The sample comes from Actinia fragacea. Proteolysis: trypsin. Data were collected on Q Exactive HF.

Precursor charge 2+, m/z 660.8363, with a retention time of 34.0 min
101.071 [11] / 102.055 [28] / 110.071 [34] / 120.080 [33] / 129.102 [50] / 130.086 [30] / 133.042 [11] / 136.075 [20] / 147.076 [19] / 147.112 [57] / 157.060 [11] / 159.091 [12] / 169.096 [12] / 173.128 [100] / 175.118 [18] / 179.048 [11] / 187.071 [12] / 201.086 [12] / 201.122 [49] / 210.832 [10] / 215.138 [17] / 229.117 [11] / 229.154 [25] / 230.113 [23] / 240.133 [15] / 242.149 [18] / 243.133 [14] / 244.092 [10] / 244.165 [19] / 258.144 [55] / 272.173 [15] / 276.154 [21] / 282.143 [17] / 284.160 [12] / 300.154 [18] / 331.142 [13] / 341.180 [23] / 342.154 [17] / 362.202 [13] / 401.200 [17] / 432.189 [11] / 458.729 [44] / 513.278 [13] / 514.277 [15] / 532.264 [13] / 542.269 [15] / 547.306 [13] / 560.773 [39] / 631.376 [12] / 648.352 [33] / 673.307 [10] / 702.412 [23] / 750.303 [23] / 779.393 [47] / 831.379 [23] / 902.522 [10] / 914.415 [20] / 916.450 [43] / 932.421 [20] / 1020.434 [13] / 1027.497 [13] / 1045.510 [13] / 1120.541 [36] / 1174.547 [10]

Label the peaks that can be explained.
173.128 a2; 147.112 y1; 258.144 b3; 129.102 y1-H2O; 201.122 b2; 779.393 y7; 458.729 y8++; 916.450 y8; 560.773 y10++; 1120.541 y10; 110.071 imm. H; 648.352 y6; 120.080 imm. F; 130.086 y1-NH3; 102.055 imm. E; 831.379 b8; 276.154 y2; 932.421 b9; 914.415 b9-H2O; 401.200 int. GTLE; 215.138 int. TL; 342.154 int. GFH; 514.277 a5; 542.269 b5; 240.133 b3-H2O; 243.133 int. LE; 1045.510 b10; 532.264 y9++; 547.306 y5; 1027.497 b10-H2O; 673.307 b6; 1174.547 b11

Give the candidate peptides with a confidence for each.
SIGFHMTGTLEK (0.99)

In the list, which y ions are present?
y1, y2, y5, y6, y7, y8, y9 and y10.

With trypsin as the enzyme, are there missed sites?
No site was missed.

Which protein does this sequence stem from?
Alpha-actinin-1-like (LOC116297027, A0A6P8HXB0, Actinia tenebrosa), residues 643 to 654.